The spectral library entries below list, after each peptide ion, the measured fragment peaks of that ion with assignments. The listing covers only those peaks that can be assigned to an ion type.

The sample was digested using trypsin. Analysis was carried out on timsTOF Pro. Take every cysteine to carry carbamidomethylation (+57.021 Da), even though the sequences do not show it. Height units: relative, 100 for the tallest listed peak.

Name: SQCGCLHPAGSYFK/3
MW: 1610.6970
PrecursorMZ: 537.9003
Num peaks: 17
216.094 8 b2+
294.175 9 y2+
376.130 10 b3+
378.083 15 internal-CGC
440.204 17 y3-NH3+
457.237 8 y3+
468.198 15 internal-GCLH
544.266 10 y4+
601.286 14 y5+
618.782 19 y11++
672.331 47 y6+
698.812 7 y12++
751.358 8 y7-H2O+
752.372 9 y7-NH3+
769.379 100 y7+
940.369 9 b8+
1019.514 11 y9+
Est. probability: 0.99

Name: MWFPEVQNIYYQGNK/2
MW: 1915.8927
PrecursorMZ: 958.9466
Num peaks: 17
290.131 43 a2+
318.126 31 b2+
318.171 9 y3+
446.235 12 y4+
454.230 14 internal-PEVQ
465.190 30 b3+
564.271 11 y9++
609.297 11 y5+
691.291 14 b5+
726.851 57 y12++
727.356 68 y12++ M+1
790.343 18 b6+
791.876 11 y13-NH3++
800.383 100 y13++
949.932 11 p-H2O++
1127.541 16 y9+
1452.712 10 y12+
Est. probability: 0.99